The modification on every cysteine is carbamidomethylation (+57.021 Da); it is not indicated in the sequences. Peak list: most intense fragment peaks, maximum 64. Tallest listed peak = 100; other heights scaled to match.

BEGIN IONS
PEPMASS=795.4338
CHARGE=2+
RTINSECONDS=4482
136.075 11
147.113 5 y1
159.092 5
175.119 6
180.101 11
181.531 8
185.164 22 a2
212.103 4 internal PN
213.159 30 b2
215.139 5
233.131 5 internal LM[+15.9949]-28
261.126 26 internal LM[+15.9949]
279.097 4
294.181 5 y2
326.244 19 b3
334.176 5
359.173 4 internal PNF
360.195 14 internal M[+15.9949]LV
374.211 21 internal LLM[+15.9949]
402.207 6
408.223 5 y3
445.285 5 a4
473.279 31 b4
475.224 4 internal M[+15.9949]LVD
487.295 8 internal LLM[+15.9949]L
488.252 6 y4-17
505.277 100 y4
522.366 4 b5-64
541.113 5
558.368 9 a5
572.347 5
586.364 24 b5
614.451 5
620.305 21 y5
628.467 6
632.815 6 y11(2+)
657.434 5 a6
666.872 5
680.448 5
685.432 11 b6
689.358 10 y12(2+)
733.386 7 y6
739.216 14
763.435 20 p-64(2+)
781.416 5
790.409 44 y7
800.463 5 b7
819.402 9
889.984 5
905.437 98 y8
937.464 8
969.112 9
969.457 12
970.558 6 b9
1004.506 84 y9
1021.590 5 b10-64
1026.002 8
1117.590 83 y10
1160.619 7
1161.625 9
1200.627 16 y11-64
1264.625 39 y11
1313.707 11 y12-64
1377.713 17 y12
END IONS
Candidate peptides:
1. VLLM[+15.9949]LVDGIDPNFK (confidence 99%)
Molecular formula: C73H120N16O21S | Calculated monoisotopic mass: 1588.8535 Da | Precursor error: -0.3 ppm | Share of listed intensity explained: 83% | Bond coverage: 12 of 13 | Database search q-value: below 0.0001 | Protein match: Histone-lysine N-methyltransferase EHMT1 (EHMT1, Q9H9B1) | Neutral mass: 1588.853 Da

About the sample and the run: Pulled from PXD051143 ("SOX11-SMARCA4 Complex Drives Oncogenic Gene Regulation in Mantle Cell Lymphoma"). The analysed material came from Homo sapiens. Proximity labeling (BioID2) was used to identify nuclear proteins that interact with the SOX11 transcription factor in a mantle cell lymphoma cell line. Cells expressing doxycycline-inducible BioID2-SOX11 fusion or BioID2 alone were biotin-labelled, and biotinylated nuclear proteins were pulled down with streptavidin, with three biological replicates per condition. Conditions of this sample: strain: JVM2; material: nuclear protein extract; genotype: BioID2-SOX11 fusion; treatment: doxycycline 0.1 ug/mL and biotin 50 uM; time: 24 h; extract: streptavidin pull-down of biotinylated proteins. Digested with trypsin. Instrument: Orbitrap Fusion Lumos (fragmentation by HCD).